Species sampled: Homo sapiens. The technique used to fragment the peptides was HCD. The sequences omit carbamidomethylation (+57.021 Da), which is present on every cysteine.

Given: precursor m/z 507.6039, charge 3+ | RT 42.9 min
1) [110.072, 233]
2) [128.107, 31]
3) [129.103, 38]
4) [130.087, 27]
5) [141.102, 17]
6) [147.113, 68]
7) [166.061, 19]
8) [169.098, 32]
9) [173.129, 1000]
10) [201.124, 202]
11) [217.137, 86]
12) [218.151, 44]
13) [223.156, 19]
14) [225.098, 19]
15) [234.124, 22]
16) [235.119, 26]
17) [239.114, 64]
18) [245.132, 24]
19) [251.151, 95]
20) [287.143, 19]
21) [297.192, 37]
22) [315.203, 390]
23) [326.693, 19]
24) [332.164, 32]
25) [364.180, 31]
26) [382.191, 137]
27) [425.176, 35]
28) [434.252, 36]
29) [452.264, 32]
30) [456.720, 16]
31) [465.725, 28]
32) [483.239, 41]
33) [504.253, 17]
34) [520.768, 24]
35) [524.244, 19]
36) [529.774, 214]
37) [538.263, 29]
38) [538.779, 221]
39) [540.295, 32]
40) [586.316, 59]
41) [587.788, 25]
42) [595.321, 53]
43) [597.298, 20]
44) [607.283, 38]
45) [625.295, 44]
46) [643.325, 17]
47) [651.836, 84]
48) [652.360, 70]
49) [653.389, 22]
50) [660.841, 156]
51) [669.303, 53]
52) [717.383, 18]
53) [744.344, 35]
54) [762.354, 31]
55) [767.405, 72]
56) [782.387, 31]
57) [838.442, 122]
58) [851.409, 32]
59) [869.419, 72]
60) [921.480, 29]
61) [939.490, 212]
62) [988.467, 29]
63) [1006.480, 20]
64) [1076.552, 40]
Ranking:
* SLMLHTADISHPAK [99%]
Modified residues: none; Molecular formula: C66H109N19O20S; Calculated monoisotopic mass: 1519.7817 Da; Measured neutral mass: 1519.790 Da; Order not fixed by the main ion series: I9-S10
Annotation: 147.11 y1+, 218.15 y2+, 315.20 y3+, 452.26 y4+, 326.69 y6++, 767.41 y7+, 838.44 y8+, 939.49 y9+, 1076.55 y10+, 538.78 y10++, 595.32 y11++, 660.84 y12++, 717.38 y13++, 201.12 b2+, 332.16 b3+, 869.42 b8+, 129.10 y1-H2O+, 130.09 y1-NH3+, 297.19 y3-H2O+, 434.25 y4-H2O+, 921.48 y9-H2O+, 529.77 y10-H2O++, 586.32 y11-H2O++, 651.84 y12-H2O++, 851.41 b8-H2O+, 643.33 b12-H2O++, 173.13 a2+, 141.10 internal PA-CO, 169.10 internal PA, 217.14 internal LM-CO, 223.16 internal LH-CO, 225.10 internal SH, 235.12 internal HP, 239.11 internal HT, 245.13 internal LM, 251.15 internal LH, 382.19 internal MLH, 425.18 internal HTAD, 483.24 internal MLHT, 110.07 H immonium